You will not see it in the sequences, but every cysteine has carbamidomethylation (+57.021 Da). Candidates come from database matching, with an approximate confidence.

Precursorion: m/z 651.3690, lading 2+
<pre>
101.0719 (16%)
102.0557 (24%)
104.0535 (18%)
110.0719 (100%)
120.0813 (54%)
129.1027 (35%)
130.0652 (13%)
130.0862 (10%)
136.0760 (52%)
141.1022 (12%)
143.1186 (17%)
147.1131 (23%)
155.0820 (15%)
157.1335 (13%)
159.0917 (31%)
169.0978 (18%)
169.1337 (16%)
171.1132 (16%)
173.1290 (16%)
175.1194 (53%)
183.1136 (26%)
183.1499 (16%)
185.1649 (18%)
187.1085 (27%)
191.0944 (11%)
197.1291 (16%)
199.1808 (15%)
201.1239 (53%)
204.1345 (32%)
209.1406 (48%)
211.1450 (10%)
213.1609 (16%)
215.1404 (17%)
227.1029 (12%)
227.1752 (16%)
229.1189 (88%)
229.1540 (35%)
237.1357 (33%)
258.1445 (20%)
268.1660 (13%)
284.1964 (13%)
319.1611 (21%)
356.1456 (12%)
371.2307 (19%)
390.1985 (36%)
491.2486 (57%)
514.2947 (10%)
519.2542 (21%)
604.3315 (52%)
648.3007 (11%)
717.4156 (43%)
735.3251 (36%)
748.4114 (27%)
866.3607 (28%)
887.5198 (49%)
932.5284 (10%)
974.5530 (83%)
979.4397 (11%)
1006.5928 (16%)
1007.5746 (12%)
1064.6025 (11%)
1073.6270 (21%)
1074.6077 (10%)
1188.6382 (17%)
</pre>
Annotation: 129.10 is y1-H2O | 130.09 is y1-NH3 | 147.11 is y1 | 187.11 is y2-NH3 | 201.12 is a2 | 204.13 is y2 | 229.12 is b2 | 258.14 is int. SGL | 284.20 is int. GLL | 319.16 is y3 | 371.23 is int. SGLL | 390.20 is y4 | 491.25 is y5 | 604.33 is y6 | 717.42 is y7 | 887.52 is y9 | 974.55 is y10 | 1073.63 is y11 | 1188.64 is y12
Peptide: LDVSGLLLTADGK - confident, 99%
Mods: none; Formula: C57H100N14O20; Calculated mass: 1300.7238 Da; Share of listed intensity explained: 41%; Protein match: General stress protein 16U (yceD12, A0ABY3Z8U2); Precursor neutral mass: 1300.723 Da; Stretches of unproven order: G5-L6

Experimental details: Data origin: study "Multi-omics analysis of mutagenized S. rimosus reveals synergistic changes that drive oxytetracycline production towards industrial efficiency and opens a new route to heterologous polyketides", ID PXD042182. Taxonomy: Streptomyces rimosus subsp. rimosus. The sample: material: cells. Protease for the digest: trypsin. Which instrument? Q Exactive HF. Where isotope peaks gave a fragment's charge, it was converted to its singly charged m/z.